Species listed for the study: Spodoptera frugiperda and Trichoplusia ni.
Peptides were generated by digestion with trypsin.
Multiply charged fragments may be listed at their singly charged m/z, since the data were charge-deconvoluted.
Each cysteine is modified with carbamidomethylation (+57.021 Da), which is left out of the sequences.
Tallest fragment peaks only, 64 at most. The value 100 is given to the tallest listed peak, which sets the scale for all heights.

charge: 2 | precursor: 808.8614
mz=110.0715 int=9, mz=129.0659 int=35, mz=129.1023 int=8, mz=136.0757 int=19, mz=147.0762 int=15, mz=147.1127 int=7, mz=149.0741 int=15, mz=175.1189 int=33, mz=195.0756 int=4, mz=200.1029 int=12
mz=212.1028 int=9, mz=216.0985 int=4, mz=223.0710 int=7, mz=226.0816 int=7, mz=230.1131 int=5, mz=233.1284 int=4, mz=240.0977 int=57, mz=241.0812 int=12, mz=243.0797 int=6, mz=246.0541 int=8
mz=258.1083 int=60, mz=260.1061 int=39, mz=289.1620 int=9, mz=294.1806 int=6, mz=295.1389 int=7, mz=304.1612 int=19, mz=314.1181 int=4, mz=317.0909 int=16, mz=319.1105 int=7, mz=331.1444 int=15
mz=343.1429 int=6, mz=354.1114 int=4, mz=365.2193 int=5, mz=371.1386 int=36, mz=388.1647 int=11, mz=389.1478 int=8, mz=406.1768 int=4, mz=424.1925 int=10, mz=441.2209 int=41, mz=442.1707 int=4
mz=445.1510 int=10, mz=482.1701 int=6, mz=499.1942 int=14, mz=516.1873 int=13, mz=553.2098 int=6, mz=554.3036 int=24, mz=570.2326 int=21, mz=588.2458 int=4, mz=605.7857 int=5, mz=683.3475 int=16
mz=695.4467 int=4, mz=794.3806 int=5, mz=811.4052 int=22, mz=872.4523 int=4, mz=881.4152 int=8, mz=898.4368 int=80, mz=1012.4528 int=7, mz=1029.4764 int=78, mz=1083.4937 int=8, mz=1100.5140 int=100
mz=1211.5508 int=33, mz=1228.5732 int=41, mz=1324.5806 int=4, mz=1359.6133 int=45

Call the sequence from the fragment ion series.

Precursor m/z = 808.8614, charge = 2+, neutral mass = 1615.708 Da.

From the C-terminus, the y series, with water plus one proton (19.018) as its origin:
y1 175.1189: +156.1011 = R
y2 304.1612: +129.0423 = E
y3 441.2209: +137.0597 = H
y4 554.3036: +113.0827 = L/I
y5 683.3475: +129.0439 = E
y6 811.4052: +128.0577 = Q
y7 898.4368: +87.0316 = S
y8 1029.4764: +131.0396 = M
y9 1100.5140: +71.0376 = A
y10 1228.5732: +128.0592 = Q
y11 1359.6133: +131.0401 = M
Step from the final y ion to the whole peptide (MH+): 257.10 = a gap consistent with A + W, or C(+57.02) + P, or E + Q

b ladder (N-terminus first), start = proton (1.007):
b2 258.1083: +257.1010 = a gap consistent with A + W, or C(+57.02) + P, or E + Q
b3 389.1478: +131.0395 = M
b5 588.2458: +199.0980 = a gap consistent with A + Q

From these steps alone: [257.1010 Da]MQAMSQELHER. Mass does not tell L from I, so L stands for either.

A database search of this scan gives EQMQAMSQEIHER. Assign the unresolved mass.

257.1010 = EQ (calculated 257.101)
Peptide mass: 1615.708 Da (calculated).

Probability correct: 99%
Marked peaks:
ion	m/z
y(9)	1100.51
y(7)	898.44
y(8)	1029.48
b(2)	258.11
b(2)-18	240.10
y(11)	1359.61
y(3)	441.22
y(10)	1228.57
int. QM	260.11
b(3)-18	371.14
y(1)	175.12
y(10)-17	1211.55
y(4)	554.30
y(6)	811.41
b(5)-18	570.23
y(2)	304.16
y(5)	683.35
int. MQA	331.14
b(4)-18	499.19
b(2)-17	241.08
int. QA	200.10
int. QMQ	388.16
y(3)-17	424.19
imm H	110.07
y(7)-17	881.42
b(3)	389.15
y(9)-17	1083.49
y(8)-17	1012.45
y(6)-17	794.38
y(10)-18^2	605.79
a(2)	230.11
int. SQ	216.10
b(5)	588.25